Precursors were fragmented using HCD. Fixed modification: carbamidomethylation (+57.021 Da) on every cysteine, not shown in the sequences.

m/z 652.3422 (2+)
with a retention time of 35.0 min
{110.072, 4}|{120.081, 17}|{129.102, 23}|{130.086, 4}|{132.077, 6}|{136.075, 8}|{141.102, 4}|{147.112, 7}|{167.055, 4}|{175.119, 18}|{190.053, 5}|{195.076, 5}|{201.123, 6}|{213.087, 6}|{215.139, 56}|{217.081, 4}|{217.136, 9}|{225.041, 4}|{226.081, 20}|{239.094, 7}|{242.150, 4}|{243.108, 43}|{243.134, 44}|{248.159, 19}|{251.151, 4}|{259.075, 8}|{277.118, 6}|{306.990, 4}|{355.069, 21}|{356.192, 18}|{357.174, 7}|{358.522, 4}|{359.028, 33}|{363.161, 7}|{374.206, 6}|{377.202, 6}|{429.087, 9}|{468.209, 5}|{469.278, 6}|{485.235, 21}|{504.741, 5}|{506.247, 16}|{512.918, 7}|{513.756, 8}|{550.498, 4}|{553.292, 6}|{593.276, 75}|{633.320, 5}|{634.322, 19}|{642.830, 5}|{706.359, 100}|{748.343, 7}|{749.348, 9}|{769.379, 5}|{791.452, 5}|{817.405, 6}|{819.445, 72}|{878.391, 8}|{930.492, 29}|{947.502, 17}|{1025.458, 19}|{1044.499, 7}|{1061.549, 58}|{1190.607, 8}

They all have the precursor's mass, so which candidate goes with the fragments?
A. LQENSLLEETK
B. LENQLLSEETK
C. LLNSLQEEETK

The answer is B. A count of matched b and y ions gives 8 for A, 13 for B and 5 for C.

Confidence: 99%
Assigned peaks: [(129.102, "y1-H2O+"), (130.086, "y1-NH3+"), (147.112, "y1+"), (201.123, "int. LS"), (215.139, "a2+"), (217.081, "int. SE"), (242.150, "int. QL"), (243.108, "int. NQ"), (243.134, "b2+"), (248.159, "y2+"), (356.192, "int. NQL"), (357.174, "b3+"), (377.202, "y3+"), (468.209, "b4-NH3+"), (469.278, "int. NQLL"), (485.235, "b4+"), (506.247, "y4+"), (593.276, "y5+"), (706.359, "y6+"), (819.445, "y7+"), (930.492, "y8-NH3+"), (947.502, "y8+"), (1061.549, "y9+"), (1190.607, "y10+")]